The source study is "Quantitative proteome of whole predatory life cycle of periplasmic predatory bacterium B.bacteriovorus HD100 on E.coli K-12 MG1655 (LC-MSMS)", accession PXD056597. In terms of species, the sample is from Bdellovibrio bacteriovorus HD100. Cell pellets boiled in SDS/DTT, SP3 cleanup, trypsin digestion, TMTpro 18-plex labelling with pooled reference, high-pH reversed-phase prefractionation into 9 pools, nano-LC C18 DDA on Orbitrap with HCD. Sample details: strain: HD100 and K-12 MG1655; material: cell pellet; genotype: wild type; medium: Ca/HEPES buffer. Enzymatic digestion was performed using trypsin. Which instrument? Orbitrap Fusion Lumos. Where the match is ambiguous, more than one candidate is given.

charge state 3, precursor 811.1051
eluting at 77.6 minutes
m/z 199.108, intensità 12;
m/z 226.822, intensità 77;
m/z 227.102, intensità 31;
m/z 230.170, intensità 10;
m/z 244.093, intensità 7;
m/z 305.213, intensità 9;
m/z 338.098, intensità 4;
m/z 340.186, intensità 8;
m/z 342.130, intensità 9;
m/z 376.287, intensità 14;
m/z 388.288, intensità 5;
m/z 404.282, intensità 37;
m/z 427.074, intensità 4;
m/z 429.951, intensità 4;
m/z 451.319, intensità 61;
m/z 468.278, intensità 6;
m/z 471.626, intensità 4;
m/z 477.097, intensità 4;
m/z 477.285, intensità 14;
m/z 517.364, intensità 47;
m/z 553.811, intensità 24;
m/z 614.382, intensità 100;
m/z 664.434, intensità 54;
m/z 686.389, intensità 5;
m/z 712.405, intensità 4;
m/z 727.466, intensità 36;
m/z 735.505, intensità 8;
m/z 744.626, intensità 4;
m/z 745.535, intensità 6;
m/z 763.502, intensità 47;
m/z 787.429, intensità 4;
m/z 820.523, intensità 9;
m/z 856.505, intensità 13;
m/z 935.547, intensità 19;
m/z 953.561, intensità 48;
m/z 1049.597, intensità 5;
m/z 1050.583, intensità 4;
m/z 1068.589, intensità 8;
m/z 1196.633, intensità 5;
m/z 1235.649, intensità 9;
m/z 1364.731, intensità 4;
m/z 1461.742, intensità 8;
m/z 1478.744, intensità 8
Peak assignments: [(451.319, "y1 +K(+304.21)"), (614.382, "y2 +Y"), (727.466, "y3 +I"), (856.505, "y4 +E"), (953.561, "y5 +P"), (477.285, "y5(2+)"), (1068.589, "y6 +D"), (1196.633, "y7 +Q"), (404.282, "b1 +(+304.21)-V"), (517.364, "b2 +I"), (664.434, "b3 +F"), (763.502, "b4 +V"), (820.523, "b5 +G"), (935.547, "b6 +D"), (1049.597, "b7 +N"), (1235.649, "b9 +GE"), (1478.744, "b11 +QD"), (468.278, "y5-H2O(2+)"), (1050.583, "y6-H2O"), (376.287, "a1"), (735.505, "a4"), (199.108, "int(PE-CO)"), (227.102, "int(PE)"), (244.093, "int(QD)"), (340.186, "int(PEI)"), (342.130, "int(DPE)"), (305.213, "cleaved tag")]
Candidates, best first:
1. (+304.21)-VIFVGDNGEQDPEIYK(+304.21) [0.99]
Mods: a TMTpro tag on the N-terminus and a TMTpro tag on K16 | Monoisotopic mass: 2430.2928 Da | Error: +0.3 ppm | Cleavages seen: 14 of 15 | Protein match: Phosphatidate phosphatase APP1 catalytic domain-containing protein (Bd1959, Q6MLP8) | Residues: 128-143 | Protein's organism: Bdellovibrio bacteriovorus | Order not fixed by the main ion series: G8-E9